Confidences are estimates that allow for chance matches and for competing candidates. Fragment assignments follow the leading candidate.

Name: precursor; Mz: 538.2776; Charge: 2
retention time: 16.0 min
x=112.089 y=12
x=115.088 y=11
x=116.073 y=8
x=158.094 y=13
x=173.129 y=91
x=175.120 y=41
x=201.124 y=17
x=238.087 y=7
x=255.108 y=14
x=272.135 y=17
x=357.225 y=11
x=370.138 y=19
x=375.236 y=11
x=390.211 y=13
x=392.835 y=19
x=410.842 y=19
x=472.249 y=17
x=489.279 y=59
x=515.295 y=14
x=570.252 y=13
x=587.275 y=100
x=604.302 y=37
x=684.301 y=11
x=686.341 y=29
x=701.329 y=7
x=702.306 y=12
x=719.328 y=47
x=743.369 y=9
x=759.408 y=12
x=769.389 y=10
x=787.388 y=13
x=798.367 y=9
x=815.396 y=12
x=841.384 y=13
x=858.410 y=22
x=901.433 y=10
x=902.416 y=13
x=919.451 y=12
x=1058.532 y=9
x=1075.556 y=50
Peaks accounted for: 587.275 is b5, 173.129 is a2, 489.279 is y4, 719.328 is y6, 175.120 is y1, 604.302 is y5, 686.341 is b6, 858.410 is y7-NH3, 272.135 is y2-NH3, 472.249 is b4, 201.124 is b2, 390.211 is y3, 570.252 is b5-NH3, 158.094 is y1-NH3, 787.388 is b7, 702.306 is y6-NH3, 357.225 is b3, 901.433 is b8, 769.389 is b7-H2O, 701.329 is y6-H2O
Assignment: SLRDDVTNR (0.99)
Modified residues: none | Mass error: -1.1 ppm | Matched intensity: 67% | Cleavages seen: 7 of 8 | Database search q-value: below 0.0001 | Species: Corynebacterium glutamicum | Measured neutral mass: 1074.541 Da | Order not shown by the fragments: S1-L2

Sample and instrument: Derived from Corynebacterium glutamicum ATCC 13032. Proteins were digested with trypsin. Mass spectrometer: TripleTOF 6600.